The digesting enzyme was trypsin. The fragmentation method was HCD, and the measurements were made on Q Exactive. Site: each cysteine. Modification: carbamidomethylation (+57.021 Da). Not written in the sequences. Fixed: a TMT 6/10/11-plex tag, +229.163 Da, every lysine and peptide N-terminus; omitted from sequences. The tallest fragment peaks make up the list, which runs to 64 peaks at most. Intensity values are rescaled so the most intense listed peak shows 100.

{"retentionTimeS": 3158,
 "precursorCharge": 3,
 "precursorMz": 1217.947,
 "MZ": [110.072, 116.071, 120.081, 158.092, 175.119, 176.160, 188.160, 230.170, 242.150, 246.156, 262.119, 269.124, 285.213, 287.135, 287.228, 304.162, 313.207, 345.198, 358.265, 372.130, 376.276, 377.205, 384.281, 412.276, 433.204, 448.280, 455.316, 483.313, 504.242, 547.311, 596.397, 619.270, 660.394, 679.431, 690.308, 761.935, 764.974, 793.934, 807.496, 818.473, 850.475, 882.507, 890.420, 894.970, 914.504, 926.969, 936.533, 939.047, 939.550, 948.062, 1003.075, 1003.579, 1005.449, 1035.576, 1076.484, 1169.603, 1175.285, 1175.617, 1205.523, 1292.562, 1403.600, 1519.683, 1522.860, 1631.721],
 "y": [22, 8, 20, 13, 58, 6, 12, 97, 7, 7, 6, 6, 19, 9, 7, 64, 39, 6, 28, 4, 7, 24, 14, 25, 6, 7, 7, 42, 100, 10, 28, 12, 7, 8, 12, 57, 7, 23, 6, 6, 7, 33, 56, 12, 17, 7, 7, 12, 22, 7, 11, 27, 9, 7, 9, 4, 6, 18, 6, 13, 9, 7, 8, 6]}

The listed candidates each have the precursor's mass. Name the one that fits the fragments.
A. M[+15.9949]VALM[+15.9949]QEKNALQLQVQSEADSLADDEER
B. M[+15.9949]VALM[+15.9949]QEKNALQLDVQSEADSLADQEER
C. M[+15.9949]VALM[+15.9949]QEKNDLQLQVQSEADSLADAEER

Chosen: C (M[+15.9949]VALM[+15.9949]QEKNDLQLQVQSEADSLADAEER). How many b and y ions does each candidate match? 6 for A, 6 for B and 15 for C.

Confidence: confident, 99%
Matched peaks: y4 = 504.242 | cleaved tag = 230.170 | y2 = 304.162 | y1 = 175.119 | y8 = 890.420 | b3-CH4SO = 483.313 | b4-CH4SO = 596.397 | b2-CH4SO = 412.276 | b1 = 377.205 | y12 = 1292.562 | y1-NH3 = 158.092 | y6 = 690.308 | y5 = 619.270 | b3 = 547.311 | y2-NH3 = 287.135 | y10 = 1076.484 | y9 = 1005.449 | y13-NH3 = 1403.600 | y14 = 1519.683 | b4 = 660.394 | a2 = 448.280 | y3 = 433.204 | y11 = 1205.523